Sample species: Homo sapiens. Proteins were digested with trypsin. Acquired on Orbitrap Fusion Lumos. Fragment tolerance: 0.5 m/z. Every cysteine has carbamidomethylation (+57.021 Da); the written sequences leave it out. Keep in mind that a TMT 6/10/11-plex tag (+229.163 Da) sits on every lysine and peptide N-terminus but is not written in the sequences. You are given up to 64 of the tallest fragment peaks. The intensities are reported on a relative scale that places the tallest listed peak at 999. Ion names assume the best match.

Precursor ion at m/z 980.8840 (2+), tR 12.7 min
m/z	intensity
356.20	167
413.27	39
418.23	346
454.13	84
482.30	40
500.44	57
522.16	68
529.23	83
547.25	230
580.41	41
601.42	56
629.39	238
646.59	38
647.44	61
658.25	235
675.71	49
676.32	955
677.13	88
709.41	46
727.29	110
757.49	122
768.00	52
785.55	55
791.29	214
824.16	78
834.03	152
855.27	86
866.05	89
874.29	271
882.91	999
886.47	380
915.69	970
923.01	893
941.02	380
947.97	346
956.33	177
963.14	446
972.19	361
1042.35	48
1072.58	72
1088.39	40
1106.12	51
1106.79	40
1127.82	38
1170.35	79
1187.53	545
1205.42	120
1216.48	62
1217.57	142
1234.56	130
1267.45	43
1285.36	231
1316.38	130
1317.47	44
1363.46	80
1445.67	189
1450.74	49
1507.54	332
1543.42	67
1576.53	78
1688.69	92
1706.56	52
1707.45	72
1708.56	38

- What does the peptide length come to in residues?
  The peptide is 16 residues long.

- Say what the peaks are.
  418.23 y(4)+, 547.25 y(5)+ +E, 676.32 y(6)+ +E, 791.29 y(7)+ +D, 1234.56 y(11)+, 1363.46 y(12)+ +E, 1507.54 y(14)+ +GS, 454.13 b(2)+ +GS[+79.9663], 727.29 b(5)+ +GSE, 855.27 b(6)+ +Q, 1170.35 b(9)+ +EGE, 1285.36 b(10)+ +D, 1543.42 b(12)+ +EE, 529.23 y(5)-H2O+, 658.25 y(6)-H2O+, 1088.39 y(10)-H2O+, 1216.48 y(11)-H2O+, 1576.53 y(15)-H3PO4+, 356.20 b(2)-H3PO4+, 413.27 b(3)-H3PO4+, 500.44 b(4)-H3PO4+, 629.39 b(5)-H3PO4+, 709.41 b(5)-H2O+, 757.49 b(6)-H3PO4+, 886.47 b(7)-H3PO4+, 1072.58 b(9)-H3PO4+, 1187.53 b(10)-H3PO4+, 1267.45 b(10)-H2O+, 1445.67 b(12)-H3PO4+, 1688.69 b(15)-H3PO4+, 956.33 a(7)+, 972.19 precursor-H2O++, 677.13 y(6)+ isotope

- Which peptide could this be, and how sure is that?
  GS[+79.9663]GSEQEGEDEEGGER
Match probability: 99%